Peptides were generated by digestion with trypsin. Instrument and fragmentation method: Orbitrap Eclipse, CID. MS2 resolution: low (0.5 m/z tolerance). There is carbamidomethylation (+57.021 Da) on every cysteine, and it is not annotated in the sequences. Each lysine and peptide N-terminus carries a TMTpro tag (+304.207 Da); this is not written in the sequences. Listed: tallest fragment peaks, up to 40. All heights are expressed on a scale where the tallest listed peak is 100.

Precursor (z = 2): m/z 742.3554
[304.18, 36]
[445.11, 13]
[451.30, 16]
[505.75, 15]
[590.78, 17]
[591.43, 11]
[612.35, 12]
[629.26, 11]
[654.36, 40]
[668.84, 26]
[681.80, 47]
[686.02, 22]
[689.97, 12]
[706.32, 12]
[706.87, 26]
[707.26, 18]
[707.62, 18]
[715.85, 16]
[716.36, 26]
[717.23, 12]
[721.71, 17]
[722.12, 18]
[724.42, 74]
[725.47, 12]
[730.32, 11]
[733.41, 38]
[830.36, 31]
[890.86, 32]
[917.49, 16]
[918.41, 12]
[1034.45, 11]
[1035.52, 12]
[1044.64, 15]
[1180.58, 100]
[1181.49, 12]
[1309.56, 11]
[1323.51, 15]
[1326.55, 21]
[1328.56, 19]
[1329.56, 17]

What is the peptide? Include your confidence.
SFDTYFDER
Estimated probability: 95%

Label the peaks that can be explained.
  1180.58 b7
  654.36 b3
  733.41 p-18^2
  304.18 y2
  830.36 y6
  1181.49 b7 M+1
  1309.56 b8

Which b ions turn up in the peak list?
b3, b7 and b8.

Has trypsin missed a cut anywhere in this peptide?
No site was missed.

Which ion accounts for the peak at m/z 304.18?
Identity of m/z 304.18: y2 - the last 2 residues (ER), charge 1+.